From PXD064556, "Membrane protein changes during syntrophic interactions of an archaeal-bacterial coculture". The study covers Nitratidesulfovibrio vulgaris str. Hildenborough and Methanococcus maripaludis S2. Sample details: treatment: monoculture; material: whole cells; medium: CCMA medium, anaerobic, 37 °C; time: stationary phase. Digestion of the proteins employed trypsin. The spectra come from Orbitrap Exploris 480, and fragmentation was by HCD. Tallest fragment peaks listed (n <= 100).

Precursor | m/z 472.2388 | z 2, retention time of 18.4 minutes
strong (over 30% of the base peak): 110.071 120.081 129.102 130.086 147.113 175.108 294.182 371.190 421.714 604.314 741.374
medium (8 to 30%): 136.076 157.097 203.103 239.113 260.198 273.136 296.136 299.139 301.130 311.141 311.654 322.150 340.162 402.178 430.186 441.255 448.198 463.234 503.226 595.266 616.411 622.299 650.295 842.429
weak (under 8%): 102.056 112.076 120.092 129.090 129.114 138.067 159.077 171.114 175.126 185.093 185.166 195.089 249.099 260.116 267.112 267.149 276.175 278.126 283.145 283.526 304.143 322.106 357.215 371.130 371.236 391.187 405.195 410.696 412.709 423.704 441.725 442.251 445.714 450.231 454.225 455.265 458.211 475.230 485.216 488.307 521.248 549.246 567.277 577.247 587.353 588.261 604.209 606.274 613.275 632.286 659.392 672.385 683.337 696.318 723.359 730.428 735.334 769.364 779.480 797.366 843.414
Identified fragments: y1 +K at 147.113; y2 +F at 294.182; y3 +F at 441.255; y4 +Y at 604.314; y5 +H at 741.374; y5^2+ at 371.190; y6 +T at 842.429; y6^2+ at 421.714; b2 +TT at 203.103; b3 +H at 340.162; b4 +Y at 503.226; b5 +F at 650.295; b6 +F at 797.366; y1-H2O at 129.102; y1-NH3 at 130.086; y6-H2O^2+ at 412.709; b2-H2O at 185.093; b3-H2O at 322.150; b4-H2O at 485.216; b5-H2O at 632.286; a2 at 175.108; a4 at 475.230; a5 at 622.299; a6 at 769.364; precursor-H2O^2+ at 463.234; int. TH at 239.113; int. HY-CO at 273.136; int. YF-CO at 283.145; int. HY at 301.130; int. YF at 311.141; int. THY at 402.178; int. HYF at 448.198; int. YFF at 458.211; int. THYF at 549.246; int. HYFF at 595.266; imm H at 110.071; imm F at 120.081; imm Y at 136.076
Possible peptides:
1) TTHYFFK	secure
Modified residues: none; Molecular formula: C47H62N10O11; Calculated mass: 942.4600 Da; Precursor mass error: +3.3 ppm; Share of listed intensity explained: 78%; Backbone bonds with an ion: 6 of 6; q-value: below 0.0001; Taxon: Methanococcus maripaludis; Precursor neutral mass: 942.463 Da